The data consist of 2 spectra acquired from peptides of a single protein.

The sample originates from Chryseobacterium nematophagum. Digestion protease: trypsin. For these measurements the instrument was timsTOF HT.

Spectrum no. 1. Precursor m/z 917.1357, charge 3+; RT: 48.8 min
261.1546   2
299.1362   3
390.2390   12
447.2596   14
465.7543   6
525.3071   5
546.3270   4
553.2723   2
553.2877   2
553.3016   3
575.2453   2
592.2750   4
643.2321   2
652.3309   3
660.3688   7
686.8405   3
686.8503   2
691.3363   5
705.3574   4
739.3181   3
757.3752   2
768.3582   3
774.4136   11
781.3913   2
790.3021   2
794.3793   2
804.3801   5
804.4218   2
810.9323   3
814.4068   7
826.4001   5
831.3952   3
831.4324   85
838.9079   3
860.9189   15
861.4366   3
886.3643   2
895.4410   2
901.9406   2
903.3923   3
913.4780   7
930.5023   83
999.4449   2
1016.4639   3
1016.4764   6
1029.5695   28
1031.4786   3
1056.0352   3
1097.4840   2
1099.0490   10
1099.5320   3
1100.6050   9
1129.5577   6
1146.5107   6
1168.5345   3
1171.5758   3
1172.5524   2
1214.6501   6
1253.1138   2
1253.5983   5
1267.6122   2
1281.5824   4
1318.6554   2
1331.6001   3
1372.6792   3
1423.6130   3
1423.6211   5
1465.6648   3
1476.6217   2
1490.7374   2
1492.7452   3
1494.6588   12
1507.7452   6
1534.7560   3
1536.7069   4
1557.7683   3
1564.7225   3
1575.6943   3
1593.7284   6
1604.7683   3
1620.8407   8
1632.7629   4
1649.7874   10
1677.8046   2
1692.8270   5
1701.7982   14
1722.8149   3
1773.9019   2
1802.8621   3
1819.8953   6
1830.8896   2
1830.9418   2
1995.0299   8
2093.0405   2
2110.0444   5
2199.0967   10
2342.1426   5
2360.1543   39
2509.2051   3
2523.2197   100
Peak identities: 261.1546 (y2 +NK), 447.2596 (y4 +SV), 546.3270 (y5 +V), 660.3688 (y6 +N), 774.4136 (y7 +N), 831.4324 (y8 +G), 930.5023 (y9 +V), 465.7543 (y9^2), 1029.5695 (y10 +V), 1100.6050 (y11 +A), 1214.6501 (y12 +N), 1492.7452 (y14 +DY), 1620.8407 (y15 +K), 1995.0299 (y18 +NFL), 2110.0444 (y19 +D), 1099.0490 (y20^2 +S), 2360.1543 (y21 +Y), 2523.2197 (y22 +Y), 1318.6554 (y23^2 +I), 390.2390 (b3 +IIY), 553.3016 (b4 +Y), 1016.4764 (b8), 1129.5577 (b9 +L), 1372.6792 (b11 +KD), 686.8405 (b11^2), 1649.7874 (b13 +YN), 860.9189 (b14^2 +A), 1819.8953 (b15 +V), 814.4068 (y8-17), 913.4780 (y9-17), 2093.0405 (y19-17), 2342.1426 (y21-18), 1171.5758 (y21-18^2), 1253.1138 (y22-18^2), 1253.5983 (y22-17^2), 999.4449 (b8-17), 1632.7629 (b13-17), 1802.8621 (b15-17), 901.9406 (b15-17^2), 525.3071 (a4)
Possible peptides:
1. IIYYSDNFLKDYNAVVGNNVSVNK [0.99]

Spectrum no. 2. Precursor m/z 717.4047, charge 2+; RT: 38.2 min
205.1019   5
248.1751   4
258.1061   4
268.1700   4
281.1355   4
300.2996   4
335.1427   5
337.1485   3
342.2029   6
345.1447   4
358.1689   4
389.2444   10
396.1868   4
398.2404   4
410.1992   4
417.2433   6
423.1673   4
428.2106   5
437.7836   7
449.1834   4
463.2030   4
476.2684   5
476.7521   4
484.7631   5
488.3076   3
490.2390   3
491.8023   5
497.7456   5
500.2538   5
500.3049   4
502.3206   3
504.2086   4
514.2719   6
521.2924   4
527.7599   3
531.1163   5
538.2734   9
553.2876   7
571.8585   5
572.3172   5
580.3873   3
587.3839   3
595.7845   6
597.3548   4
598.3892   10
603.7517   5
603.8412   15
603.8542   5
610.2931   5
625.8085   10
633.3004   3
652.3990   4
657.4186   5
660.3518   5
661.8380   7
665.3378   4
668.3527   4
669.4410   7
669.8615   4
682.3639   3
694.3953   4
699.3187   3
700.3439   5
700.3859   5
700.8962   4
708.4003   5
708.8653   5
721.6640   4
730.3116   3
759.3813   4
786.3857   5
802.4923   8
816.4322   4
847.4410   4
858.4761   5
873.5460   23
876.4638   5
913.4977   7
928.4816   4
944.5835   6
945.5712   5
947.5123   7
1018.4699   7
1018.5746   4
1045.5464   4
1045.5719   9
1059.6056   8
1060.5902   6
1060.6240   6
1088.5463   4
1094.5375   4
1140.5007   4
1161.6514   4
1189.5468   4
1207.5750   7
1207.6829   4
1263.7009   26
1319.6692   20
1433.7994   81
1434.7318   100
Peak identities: 389.2444 (y3 +IEK), 488.3076 (y4 +V), 587.3839 (y5 +V), 802.4923 (y7 +SK), 873.5460 (y8 +A), 944.5835 (y9 +A), 1059.6056 (y10 +D), 603.8412 (y11^2 +F), 1263.7009 (y12 +G), 490.2390 (b5), 847.4410 (b9), 1045.5719 (b11 +VV), 521.2924 (y10-18^2), 928.4816 (b10-18), 514.2719 (b11-18^2), 708.4003 (prec-18^2), 1433.7994 (prec)
Possible peptides:
1. GLGFDAASKVVIEK [0.99]

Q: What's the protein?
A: T9SS C-terminal target domain-containing protein (D1632_13320, A0A3M7L755).

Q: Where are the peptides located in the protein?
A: IIYYSDNFLKDYNAVVGNNVSVNK (91-114), GLGFDAASKVVIEK (853-866).

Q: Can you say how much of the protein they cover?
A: Coverage 4% (38/866 residues).